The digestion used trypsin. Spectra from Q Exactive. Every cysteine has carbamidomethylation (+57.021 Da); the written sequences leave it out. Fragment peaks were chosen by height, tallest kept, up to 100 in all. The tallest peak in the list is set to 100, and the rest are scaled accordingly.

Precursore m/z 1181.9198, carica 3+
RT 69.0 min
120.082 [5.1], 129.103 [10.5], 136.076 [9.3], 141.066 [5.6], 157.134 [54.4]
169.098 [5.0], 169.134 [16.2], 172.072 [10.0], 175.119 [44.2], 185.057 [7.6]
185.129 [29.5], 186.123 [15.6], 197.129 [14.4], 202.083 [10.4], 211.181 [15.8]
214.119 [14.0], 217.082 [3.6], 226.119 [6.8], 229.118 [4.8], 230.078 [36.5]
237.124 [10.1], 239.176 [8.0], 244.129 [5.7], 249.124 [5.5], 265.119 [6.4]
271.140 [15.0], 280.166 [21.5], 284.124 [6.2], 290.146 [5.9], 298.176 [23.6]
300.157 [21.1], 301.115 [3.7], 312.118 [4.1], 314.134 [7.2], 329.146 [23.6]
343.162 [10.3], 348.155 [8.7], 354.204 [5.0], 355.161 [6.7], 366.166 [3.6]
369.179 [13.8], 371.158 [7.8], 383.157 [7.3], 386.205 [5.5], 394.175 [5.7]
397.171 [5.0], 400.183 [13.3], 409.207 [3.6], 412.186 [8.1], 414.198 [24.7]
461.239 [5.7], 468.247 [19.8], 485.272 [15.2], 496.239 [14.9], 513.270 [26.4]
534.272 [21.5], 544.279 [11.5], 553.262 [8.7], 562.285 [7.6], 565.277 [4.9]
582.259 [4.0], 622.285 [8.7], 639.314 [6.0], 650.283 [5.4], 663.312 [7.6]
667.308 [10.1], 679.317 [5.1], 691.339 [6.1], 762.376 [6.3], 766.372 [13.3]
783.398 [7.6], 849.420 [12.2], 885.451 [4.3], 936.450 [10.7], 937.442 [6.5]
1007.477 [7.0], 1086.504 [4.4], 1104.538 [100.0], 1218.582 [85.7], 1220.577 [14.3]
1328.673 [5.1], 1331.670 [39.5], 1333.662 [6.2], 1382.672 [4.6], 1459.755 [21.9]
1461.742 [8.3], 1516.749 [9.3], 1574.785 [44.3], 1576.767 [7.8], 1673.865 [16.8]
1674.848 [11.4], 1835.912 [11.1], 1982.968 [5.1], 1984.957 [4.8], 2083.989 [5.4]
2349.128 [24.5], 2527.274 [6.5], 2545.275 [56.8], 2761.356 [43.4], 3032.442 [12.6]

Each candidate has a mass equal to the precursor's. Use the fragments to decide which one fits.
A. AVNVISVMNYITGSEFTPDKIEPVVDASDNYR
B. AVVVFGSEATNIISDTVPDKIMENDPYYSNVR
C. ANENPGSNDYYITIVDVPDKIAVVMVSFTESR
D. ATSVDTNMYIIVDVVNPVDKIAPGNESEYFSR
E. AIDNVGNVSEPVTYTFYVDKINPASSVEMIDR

Answer E: AIDNVGNVSEPVTYTFYVDKINPASSVEMIDR.

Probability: 99%
Labelled peaks:
* 120.082 = imm F
* 136.076 = imm Y
* 157.134 = a_2
* 169.098 = internal PA
* 169.134 = internal PV-CO
* 172.072 = internal GN
* 175.119 = y_1
* 185.129 = b_2
* 186.123 = internal NV-CO
* 197.129 = internal PV
* 202.083 = internal DN-CO
* 214.119 = internal NV
* 217.082 = internal SE
* 229.118 = internal ID
* 230.078 = internal DN
* 237.124 = internal TY-CO
* 244.129 = internal DK
* 249.124 = internal TF
* 265.119 = internal TY
* 271.140 = internal NVG
* 280.166 = internal PVT-H2O
* 290.146 = y_2
* 298.176 = internal PVT
* 300.157 = b_3
* 314.134 = internal SEP
* 329.146 = internal DNV
* 343.162 = internal IDN
* 348.155 = internal TYT-H2O
* 366.166 = internal TYT
* 386.205 = y_3-NH3
* 394.175 = internal YTF-H2O
* 397.171 = b_4-NH3
* 412.186 = internal YTF
* 414.198 = b_4
* 461.239 = internal PVTY
* 485.272 = a_5
* 496.239 = b_5-NH3
* 513.270 = b_5
* 534.272 = y_4
* 553.262 = b_6-NH3
* 562.285 = internal PVTYT
* 663.312 = y_5
* 667.308 = b_7-NH3
* 762.376 = y_6
* 766.372 = b_8-NH3
* 783.398 = b_8
* 849.420 = y_7
* 936.450 = y_8
* 1007.477 = y_9
* 1104.538 = y_10
* 1218.582 = y_11
* 1328.673 = y_23-H2O²⁺
* 1331.670 = y_12
* 1382.672 = b_26-H2O²⁺
* 1459.755 = y_13
* 1574.785 = y_14
* 1673.865 = y_15
* 2349.128 = y_20
* 2527.274 = y_22-H2O
* 2545.275 = y_22
* 2761.356 = y_24